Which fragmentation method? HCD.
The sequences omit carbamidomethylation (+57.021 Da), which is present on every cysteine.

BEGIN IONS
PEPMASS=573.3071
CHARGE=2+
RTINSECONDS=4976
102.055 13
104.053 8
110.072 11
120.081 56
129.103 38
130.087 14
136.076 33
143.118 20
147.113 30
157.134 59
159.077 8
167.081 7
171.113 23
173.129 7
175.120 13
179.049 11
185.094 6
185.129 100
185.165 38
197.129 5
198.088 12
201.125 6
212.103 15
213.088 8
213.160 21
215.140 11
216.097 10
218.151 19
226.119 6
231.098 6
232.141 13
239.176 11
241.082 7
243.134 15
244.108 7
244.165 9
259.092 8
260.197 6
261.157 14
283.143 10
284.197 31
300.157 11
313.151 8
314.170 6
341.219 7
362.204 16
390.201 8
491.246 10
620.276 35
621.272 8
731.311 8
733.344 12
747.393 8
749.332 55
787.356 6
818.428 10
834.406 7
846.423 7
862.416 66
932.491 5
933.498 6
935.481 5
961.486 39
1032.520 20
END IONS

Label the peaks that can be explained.
102.055 imm E, 129.103 y1-H2O, 130.087 y1-NH3, 143.118 internal AV-CO, 147.113 y1, 157.134 a2, 171.113 internal AV, 185.129 b2, 185.165 internal VL-CO, 198.088 internal TN-H2O, 213.088 internal ET-H2O, 213.160 internal VL, 215.140 internal LE-CO, 216.097 internal TN, 231.098 internal ET, 241.082 internal EE-H2O, 243.134 internal LE, 259.092 internal EE, 261.157 y2, 284.197 b3, 362.204 y3, 491.246 y4, 749.332 y6, 862.416 y7, 961.486 y8, 1032.520 y9

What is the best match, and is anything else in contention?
{"LAVLEEETNK": "secure, 99%"}

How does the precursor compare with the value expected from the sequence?
Taking 573.3061 as the calculated m/z, the error equals +1.8 ppm.